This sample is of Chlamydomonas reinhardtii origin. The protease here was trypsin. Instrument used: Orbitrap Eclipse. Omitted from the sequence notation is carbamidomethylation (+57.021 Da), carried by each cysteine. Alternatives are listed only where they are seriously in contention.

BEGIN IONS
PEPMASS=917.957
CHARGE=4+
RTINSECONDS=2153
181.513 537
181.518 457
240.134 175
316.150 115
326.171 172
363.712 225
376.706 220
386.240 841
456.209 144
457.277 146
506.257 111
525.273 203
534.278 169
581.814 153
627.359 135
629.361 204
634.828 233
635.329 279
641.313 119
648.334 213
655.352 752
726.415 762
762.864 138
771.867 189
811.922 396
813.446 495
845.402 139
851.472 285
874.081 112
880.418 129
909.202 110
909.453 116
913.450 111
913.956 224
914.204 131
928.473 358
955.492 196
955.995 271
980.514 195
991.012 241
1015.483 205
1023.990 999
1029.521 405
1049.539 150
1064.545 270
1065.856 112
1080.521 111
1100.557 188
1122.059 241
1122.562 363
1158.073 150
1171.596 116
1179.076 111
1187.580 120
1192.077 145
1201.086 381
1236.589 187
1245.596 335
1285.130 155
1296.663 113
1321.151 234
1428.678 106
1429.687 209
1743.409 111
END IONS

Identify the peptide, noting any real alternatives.
QRAEGLPVESLDMDFAMRPGLSPAATDSPTAAPAAK
Est. probability: 99%
Other contenders: none in contention

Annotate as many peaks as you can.
m/z 1023.990: b18^2
m/z 386.240: y4
m/z 726.415: y8
m/z 655.352: b6
m/z 813.446: y9
m/z 1029.521: y11
m/z 811.922: y18^2
m/z 1201.086: b22^2
m/z 1122.562: y23^2 13C
m/z 928.473: y10
m/z 851.472: b8
m/z 635.329: y14^2 13C
m/z 955.995: y20^2 13C
m/z 1064.545: y22^2
m/z 991.012: y21^2
m/z 1122.059: y23^2
m/z 634.828: y14^2
m/z 363.712: y8^2
m/z 376.706: b7^2
m/z 648.334: b12^2
m/z 1015.483: b18-17^2
m/z 629.361: y7
m/z 525.273: b10-18^2
m/z 955.492: y20^2
m/z 980.514: b9
m/z 1100.557: y12
m/z 1236.589: y25-17^2
m/z 240.134: int(PAA)
m/z 326.171: int(PVE)
m/z 534.278: b10^2
m/z 1285.130: b24^2
m/z 581.814: b11-18^2
m/z 1049.539: b10-18
m/z 457.277: y5
m/z 1192.077: b22-18^2
m/z 456.209: int(PAATD)
m/z 627.359: a6
m/z 880.418: b16^2
m/z 1187.580: y24^2
m/z 641.313: int(PVESLD)
m/z 1171.596: y13
m/z 316.150: int(VES)
m/z 506.257: y11-18^2
m/z 913.450: parent-18^4
m/z 1179.076: y24-17^2
m/z 1428.678: b27^2

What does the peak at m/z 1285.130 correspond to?
Assignment for m/z 1285.130: b24^2, i.e. the first 24 residues (QRAEGLPVESLDMDFAMRPGLSPA), charge 2+.

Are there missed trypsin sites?
1 (after R2).